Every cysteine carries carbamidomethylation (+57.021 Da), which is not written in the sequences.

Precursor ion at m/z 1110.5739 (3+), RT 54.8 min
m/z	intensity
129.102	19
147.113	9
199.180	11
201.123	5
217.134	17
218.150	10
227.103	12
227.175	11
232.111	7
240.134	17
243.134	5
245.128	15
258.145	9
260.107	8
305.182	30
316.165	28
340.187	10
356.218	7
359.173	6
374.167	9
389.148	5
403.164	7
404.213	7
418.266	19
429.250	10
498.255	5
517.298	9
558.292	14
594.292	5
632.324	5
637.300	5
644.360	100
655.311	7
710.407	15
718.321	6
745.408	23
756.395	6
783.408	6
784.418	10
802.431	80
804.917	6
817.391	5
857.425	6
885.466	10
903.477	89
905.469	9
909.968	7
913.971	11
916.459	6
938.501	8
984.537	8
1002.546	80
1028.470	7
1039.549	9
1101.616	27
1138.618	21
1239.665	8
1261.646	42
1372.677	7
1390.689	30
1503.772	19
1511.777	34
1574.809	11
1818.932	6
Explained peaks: 147.11 (y1+ +K), 218.15 (y2+ +A), 305.18 (y3+ +S), 418.27 (y4+ +L), 644.36 (y6+ +PE), 745.41 (y7+ +T), 802.43 (y8+ +G), 903.48 (y9+ +T), 1002.55 (y10+ +V), 1101.62 (y11+ +V), 1261.65 (y12+ +C), 1390.69 (y13+ +E), 1503.77 (y14+ +L), 1574.81 (y15+ +A), 1818.93 (y17+ +PF), 909.97 (y17++), 227.18 (b2+ +II), 356.22 (b3+ +E), 710.41 (b6+ +KPE), 938.50 (b8+ +PM), 1039.55 (b9+ +T), 1138.62 (b10+ +V), 1239.67 (b11+ +T), 1511.78 (b14+ +TGN), 756.40 (b14++), 804.92 (b15++ +P), 913.97 (b17++ +FA), 129.10 (y1-H2O+), 201.12 (y2-NH3+), 784.42 (y8-H2O+), 885.47 (y9-H2O+), 984.54 (y10-H2O+), 1372.68 (y13-H2O+), 199.18 (a2+), 217.13 (PF-CO internal), 227.10 (PE internal), 232.11 (CV-CO internal), 240.13 (EK-H2O internal), 243.13 (IE internal), 245.13 (PF internal), 258.15 (EK internal), 260.11 (CV internal), 316.17 (PFA internal), 340.19 (PEL internal), 359.17 (NPF internal), 374.17 (TTGN internal), 389.15 (ECV internal), 403.16 (LEC internal), 429.25 (PFAL internal), 498.26 (PELSA internal), 558.29 (PFALE internal), 655.31 (PEPMTV internal), 718.32 (PFALEC internal)
Rank 1: IIEKPEPMTVTTGNPFALECVVTGTPELSAK (very high, 99%)
Elemental formula: C147H241N35O48S2 | Intensity explained: 93% | Bond coverage: 23 of 30 | From protein: Titin (TTN, Q8WZ42) | Position in protein: 7574-7604 | Measured neutral mass: 3328.700 Da

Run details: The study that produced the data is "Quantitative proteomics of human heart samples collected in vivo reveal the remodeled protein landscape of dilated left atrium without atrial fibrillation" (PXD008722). Biological source: Homo sapiens. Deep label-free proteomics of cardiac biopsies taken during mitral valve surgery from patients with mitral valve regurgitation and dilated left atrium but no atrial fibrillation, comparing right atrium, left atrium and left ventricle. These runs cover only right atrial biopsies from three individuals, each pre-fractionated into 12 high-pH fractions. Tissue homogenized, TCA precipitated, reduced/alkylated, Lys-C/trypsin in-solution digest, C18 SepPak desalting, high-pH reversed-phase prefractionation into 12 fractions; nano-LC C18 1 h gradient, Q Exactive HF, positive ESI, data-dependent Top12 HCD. The digesting enzyme was trypsin. How were the ions fragmented? By HCD.